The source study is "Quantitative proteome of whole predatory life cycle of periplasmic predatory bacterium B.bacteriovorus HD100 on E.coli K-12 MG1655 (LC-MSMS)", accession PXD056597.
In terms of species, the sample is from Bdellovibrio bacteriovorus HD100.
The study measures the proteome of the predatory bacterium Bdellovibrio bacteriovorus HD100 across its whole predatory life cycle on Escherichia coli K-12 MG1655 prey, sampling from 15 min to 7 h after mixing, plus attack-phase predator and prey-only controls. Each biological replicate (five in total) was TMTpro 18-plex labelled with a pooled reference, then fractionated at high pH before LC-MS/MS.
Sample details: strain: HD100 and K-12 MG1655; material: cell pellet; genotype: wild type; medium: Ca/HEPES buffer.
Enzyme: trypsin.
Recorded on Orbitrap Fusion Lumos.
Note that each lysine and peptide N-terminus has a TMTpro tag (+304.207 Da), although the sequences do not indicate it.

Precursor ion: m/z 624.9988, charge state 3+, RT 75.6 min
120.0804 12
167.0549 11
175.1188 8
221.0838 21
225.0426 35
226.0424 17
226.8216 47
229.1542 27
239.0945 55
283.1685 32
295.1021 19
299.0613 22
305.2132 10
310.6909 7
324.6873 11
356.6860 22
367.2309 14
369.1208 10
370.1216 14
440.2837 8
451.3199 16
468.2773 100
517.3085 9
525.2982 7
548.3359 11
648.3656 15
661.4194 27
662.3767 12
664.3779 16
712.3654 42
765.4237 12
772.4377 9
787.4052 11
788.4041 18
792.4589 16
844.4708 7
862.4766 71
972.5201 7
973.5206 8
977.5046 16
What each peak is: 175.1188 y1 | 517.3085 y4 | 664.3779 y5 | 765.4237 y6 | 862.4766 y7 | 977.5046 y8 | 468.2773 b1 | 712.3654 b3 | 844.4708 y7-H2O | 648.3656 b3-CH4SO | 440.2837 a1 | 120.0804 imm. F | 305.2132 tag ion
First choice: YPM(ox)LADPTFQLTR
ID confidence: 99%
Alternative assignments: none found
Chemical formula: C79[13C]7H134N18[15N]2O24S | Precursor error: -1.6 ppm | Source protein: Alkyl hydroperoxide reductase C (ahpC, Q6MK92) | Residues: 95-107 | Measured neutral mass: 1871.975 Da | Order not fixed by the main ion series: P2-M3, L4-A5, Q10-T12